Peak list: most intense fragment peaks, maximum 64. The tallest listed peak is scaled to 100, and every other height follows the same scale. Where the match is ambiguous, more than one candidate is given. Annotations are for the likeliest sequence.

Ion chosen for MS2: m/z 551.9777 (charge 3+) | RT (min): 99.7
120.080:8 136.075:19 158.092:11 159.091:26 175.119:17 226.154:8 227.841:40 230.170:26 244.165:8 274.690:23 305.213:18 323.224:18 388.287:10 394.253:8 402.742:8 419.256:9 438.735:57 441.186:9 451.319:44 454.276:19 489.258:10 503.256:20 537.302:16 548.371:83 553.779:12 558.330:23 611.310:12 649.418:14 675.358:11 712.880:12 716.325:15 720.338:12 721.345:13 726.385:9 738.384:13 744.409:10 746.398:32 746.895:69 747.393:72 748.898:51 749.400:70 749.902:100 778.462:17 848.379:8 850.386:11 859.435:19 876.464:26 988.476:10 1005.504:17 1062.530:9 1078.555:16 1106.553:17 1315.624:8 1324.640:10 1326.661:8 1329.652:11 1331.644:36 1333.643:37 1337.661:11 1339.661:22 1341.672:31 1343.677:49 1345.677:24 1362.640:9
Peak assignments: y2 (548.371); b4(2+) (438.735); y1 (451.319); b4 (876.464); immonium W (159.091); b2-NH3 (558.330); y2(2+) (274.690); b5(2+) (503.256); b4-NH3 (859.435); tag ion (305.213); b6 (1106.553); y4 (778.462); b5 (1005.504); a6 (1078.555); y3 (649.418); b6(2+) (553.779); b3-NH3 (744.409); b5-NH3 (988.476); b1 (419.256); y6-NH3 (1062.530)
Candidate sequences:
1. [+304.2071]-NRWDETPK[+304.2071] | 0.99
PTMs: a TMTpro tag on the N-terminus and a TMTpro tag on K8 | Molecular formula: C61[13C]14H118N16[15N]4O21 | Monoisotopic mass: 1652.9131 Da | Mass error: -1.1 ppm | Matched intensity: 32% | Backbone bonds with an ion: 5 of 7 | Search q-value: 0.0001 | Protein: Splicing factor 3B subunit 1 (SF3B1, O75533) | Position in protein: 291-298 | Taxon: Homo sapiens | Measured neutral mass: 1652.911 Da

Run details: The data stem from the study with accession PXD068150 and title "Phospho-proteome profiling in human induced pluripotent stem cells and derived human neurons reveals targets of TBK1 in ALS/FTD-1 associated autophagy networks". Species of origin: Homo sapiens. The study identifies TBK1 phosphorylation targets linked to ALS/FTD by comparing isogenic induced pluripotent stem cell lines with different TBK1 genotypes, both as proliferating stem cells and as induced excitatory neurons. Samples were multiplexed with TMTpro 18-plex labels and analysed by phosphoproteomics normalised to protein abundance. Conditions of this sample: method: TMTpro 18-plex, Orbitrap HCD MS2. Protease: trypsin. The experiment used HCD for fragmentation.